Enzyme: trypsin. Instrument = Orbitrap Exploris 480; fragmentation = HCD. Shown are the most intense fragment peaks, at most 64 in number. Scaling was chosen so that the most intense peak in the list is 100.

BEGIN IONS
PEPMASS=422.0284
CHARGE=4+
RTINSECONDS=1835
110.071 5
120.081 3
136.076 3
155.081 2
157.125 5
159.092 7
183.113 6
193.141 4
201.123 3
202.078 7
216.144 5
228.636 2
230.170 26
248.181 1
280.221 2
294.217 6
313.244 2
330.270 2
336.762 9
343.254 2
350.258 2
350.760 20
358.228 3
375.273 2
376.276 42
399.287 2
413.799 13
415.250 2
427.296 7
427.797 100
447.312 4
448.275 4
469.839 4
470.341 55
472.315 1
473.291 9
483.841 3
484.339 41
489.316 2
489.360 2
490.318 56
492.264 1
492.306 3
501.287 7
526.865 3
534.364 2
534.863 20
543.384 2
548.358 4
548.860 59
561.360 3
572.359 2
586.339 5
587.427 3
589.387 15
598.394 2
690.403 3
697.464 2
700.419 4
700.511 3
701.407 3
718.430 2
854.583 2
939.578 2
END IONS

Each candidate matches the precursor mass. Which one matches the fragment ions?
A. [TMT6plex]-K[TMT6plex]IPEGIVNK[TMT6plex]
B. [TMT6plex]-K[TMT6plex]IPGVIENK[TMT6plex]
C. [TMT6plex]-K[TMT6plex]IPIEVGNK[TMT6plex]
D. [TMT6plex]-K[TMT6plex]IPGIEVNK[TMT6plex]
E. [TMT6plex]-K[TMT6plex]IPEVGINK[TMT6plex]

Answer: D ([TMT6plex]-K[TMT6plex]IPGIEVNK[TMT6plex]). Ion matches (b and y): 10 for A, 10 for B, 8 for C, 14 for D and 8 for E.

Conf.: 99%
Marked peaks: y1 at 376.28; y2 at 490.32; y3 at 589.39; y4 at 718.43; b1 at 587.43; b1 2+ at 294.22; b2 at 700.51; b2 2+ at 350.76; b3 2+ at 399.29; b4 at 854.58; b4 2+ at 427.80; b5 2+ at 484.34; b6 2+ at 548.86; b7 2+ at 598.39; y2-NH3 at 473.29; y3-NH3 at 572.36; y4-H2O at 700.42; y4-NH3 at 701.41; int PG at 155.08; whole tag at 230.17